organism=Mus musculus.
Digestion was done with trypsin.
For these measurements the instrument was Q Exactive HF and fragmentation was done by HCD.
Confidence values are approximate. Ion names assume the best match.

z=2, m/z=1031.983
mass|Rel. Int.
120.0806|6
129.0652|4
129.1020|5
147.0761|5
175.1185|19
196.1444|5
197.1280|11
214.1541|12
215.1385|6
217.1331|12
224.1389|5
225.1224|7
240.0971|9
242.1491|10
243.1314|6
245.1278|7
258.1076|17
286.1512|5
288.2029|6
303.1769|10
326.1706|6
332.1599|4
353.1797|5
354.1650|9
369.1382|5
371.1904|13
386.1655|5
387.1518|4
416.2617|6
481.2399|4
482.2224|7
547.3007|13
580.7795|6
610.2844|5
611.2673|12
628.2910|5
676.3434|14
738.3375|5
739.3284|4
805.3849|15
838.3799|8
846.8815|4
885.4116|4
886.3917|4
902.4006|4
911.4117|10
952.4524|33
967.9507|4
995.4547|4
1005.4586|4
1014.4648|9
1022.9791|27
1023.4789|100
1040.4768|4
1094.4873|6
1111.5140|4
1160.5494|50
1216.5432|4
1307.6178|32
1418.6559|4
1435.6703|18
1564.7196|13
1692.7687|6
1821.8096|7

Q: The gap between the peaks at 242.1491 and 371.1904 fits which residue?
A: The two peaks differ by 129.0413; this matches glutamate (E), residue mass 129.0426.

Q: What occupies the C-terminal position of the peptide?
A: The residue is arginine (R).

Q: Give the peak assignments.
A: y1 at 175.1185; y2 at 303.1769; y3 at 416.2617; y4 at 547.3007; y5 at 676.3434; y6 at 805.3849; y7 at 952.4524; y9 at 1160.5494; y9²⁺ at 580.7795; y10 at 1307.6178; y11 at 1435.6703; y12 at 1564.7196; y13 at 1692.7687; y14 at 1821.8096; y14²⁺ at 911.4117; y15²⁺ at 967.9507; b2 at 242.1491; b3 at 371.1904; b5 at 628.2910; b8 at 1040.4768; b9 at 1111.5140; y2-NH3 at 286.1512; y11-NH3 at 1418.6559; y13-NH3²⁺ at 838.3799; y14-H2O²⁺ at 902.4006; b2-H2O at 224.1389; b2-NH3 at 225.1224; b3-H2O at 353.1797; b3-NH3 at 354.1650; b4-H2O at 481.2399; b4-NH3 at 482.2224; b5-H2O at 610.2844; b5-NH3 at 611.2673; b6-H2O at 738.3375; b6-NH3 at 739.3284; b7-H2O at 885.4116; b7-NH3 at 886.3917; b9-NH3 at 1094.4873; a2 at 214.1541; prec-H2O²⁺ at 1022.9791; LE-CO internal at 215.1385; EQ-H2O internal at 240.0971; LE internal at 243.1314; EQ internal at 258.1076; EQE-H2O internal at 369.1382; QEQ internal at 386.1655; EQE internal at 387.1518; imm. F at 120.0806

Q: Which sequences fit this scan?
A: {"QLEQEQFHAFEEMIQR": "high"}

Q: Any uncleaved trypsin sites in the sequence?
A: The peptide contains none.

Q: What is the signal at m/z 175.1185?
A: You are looking at y1 at m/z 175.1185, which corresponds to the last residue (R), charge 1+.

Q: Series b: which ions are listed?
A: b2, b3, b5, b8 and b9.